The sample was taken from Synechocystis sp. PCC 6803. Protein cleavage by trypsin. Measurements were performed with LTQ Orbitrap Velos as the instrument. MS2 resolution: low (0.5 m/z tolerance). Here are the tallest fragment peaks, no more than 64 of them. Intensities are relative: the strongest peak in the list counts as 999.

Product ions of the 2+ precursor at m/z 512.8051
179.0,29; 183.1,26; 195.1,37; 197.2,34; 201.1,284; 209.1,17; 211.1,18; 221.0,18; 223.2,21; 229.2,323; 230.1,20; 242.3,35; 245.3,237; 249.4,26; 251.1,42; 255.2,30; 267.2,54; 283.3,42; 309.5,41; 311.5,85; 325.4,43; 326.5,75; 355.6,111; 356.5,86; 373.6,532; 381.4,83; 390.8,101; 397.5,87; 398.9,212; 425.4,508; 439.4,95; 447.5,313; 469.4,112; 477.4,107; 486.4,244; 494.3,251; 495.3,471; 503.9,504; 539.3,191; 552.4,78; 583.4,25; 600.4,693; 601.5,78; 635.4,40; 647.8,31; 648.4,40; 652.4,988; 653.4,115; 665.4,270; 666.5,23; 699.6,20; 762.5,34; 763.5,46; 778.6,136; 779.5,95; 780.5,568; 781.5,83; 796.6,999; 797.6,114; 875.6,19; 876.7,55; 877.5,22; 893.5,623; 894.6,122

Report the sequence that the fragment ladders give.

Precursor (2+) at m/z 512.8051: neutral mass 1023.596 Da.

With water plus a proton (19.018) as the starting point, the y ladder from the C-terminus reads:
y2 245.3: +226.3 = possibly E + P, or L/I + L/I (order not shown)
y4 486.4: +241.1 = possibly K/Q + L/I (order not shown)
y5 600.4: +114.0 = N
y6 699.6: +99.2 = V
y7 796.6: +97.0 = P
Intact peptide (MH+) less the final y ion: 228.0 = possibly D + L/I, or E + V, or M + P, or N + N (order not shown)

The b-ion series, read from the N-terminus, with a start of 1.007 (one proton):
b2 229.2: +228.2 = possibly D + L/I, or E + V, or M + P, or N + N (order not shown)
b4 425.4: +196.2 = possibly P + V (order not shown)
b5 539.3: +113.9 = N
b6 652.4: +113.1 = L/I
b7 780.5: +128.1 = K/Q
b8 893.5: +113.0 = L/I
Step from the final b ion to the whole peptide (MH+ - H2O): 113.1 = L/I

That gives [gap 228.2]PVNL(K/Q)LL; these steps do not settle the rest. L is written for L/I.

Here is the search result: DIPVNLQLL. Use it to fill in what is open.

228.2: DI, 228.111 by calculation
Total: 1023.596 Da calculated, 1023.596 Da from the precursor.

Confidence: high
Peak assignments:
  201.1 a2
  211.1 b2-H2O
  229.2 b2
  245.3 y2
  425.4 b4
  469.4 y4-NH3
  486.4 y4
  503.9 parent-H2O++
  539.3 b5
  583.4 y5-NH3
  600.4 y5
  601.5 y5 isotope
  635.4 b6-NH3
  652.4 b6
  653.4 b6 isotope
  699.6 y6
  762.5 b7-H2O
  763.5 b7-NH3
  778.6 y7-H2O
  780.5 b7
  781.5 b7 isotope
  796.6 y7
  797.6 y7 isotope
  875.6 b8-H2O
  876.7 b8-NH3
  877.5 b8-NH3 isotope
  893.5 b8
  894.6 b8 isotope